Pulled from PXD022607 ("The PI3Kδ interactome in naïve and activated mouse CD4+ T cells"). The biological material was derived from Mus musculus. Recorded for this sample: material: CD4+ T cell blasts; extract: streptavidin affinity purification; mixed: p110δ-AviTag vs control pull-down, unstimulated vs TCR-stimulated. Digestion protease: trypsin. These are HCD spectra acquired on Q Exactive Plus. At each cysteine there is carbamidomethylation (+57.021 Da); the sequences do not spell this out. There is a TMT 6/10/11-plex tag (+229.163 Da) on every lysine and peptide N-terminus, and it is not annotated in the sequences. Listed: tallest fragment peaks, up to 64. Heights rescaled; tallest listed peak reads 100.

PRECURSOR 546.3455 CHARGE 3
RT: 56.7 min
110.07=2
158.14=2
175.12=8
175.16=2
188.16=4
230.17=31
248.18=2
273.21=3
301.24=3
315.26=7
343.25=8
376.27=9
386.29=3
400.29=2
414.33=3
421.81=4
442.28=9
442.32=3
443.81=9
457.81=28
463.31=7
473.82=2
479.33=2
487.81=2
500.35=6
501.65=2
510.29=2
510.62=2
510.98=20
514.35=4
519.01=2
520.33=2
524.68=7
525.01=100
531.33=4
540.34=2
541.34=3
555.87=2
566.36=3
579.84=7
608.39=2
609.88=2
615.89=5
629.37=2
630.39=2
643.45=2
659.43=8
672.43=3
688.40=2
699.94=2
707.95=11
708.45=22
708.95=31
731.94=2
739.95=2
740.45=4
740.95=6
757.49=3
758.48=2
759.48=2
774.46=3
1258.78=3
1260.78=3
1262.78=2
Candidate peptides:
1. IVKDLM[+15.9949]SK, probability 0.99
Precursor mass error: -3.4 ppm
Cleavages seen: 7 of 7
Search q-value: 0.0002
Order taken from the database: none
Peak assignments:
ion	m/z
whole tag	230.17
a1	315.26
b1	343.25
y1	376.27
b3^2	400.29
a2	414.33
b2	442.32
b4^2	457.81
y2	463.31
b5^2	514.35
precursor-CH4SO^3	525.01
precursor-H2O^3	540.34
y4-CH4SO	659.43
y5-CH4SO	774.46